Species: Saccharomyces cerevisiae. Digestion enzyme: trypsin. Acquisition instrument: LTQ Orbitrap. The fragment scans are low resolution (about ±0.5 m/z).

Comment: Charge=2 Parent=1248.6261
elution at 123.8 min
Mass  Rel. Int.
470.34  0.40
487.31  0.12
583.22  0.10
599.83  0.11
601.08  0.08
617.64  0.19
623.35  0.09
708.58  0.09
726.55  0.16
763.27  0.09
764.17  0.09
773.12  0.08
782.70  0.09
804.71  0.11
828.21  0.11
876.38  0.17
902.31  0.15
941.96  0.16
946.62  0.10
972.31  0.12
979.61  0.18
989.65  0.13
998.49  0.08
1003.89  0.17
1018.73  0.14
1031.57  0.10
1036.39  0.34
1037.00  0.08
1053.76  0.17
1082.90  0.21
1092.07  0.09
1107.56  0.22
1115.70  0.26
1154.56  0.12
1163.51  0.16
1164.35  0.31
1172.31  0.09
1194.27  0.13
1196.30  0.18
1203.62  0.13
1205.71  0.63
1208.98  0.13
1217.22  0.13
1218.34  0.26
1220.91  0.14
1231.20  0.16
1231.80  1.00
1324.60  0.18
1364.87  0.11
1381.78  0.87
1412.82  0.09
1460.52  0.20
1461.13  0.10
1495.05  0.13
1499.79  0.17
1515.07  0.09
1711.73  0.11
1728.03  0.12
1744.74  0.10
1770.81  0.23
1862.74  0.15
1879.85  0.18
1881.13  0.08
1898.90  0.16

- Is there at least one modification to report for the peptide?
  Yep: carbamidomethylation on C12.

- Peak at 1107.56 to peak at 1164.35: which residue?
  For a gap of 56.79, the match is glycine (G), with residue mass 57.02.

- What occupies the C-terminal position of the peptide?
  It is lysine (K).

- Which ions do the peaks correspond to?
  470.34 = y4; 617.64 = y5 +F; 979.61 = y8 +NTF; 1036.39 = y9 +G; 1107.56 = y10 +A; 1164.35 = y11 +G; 1324.60 = y12 +C[+57.0215]; 1381.78 = y13 +G; 1770.81 = y16 +FEI; 726.55 = b7; 1115.70 = b10 +FEI; 1460.52 = b14; 1879.85 = b18; 1154.56 = b11-H2O; 1499.79 = b15-H2O; 1862.74 = b18-NH3

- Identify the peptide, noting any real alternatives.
  DAEPVTIFEIGC[+57.0215]GAGNTFFPILK
Match probability: 0.99

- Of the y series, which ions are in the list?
  y4, y5, y8, y9, y10, y11, y12, y13 and y16.

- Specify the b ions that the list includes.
  b7, b10, b14 and b18.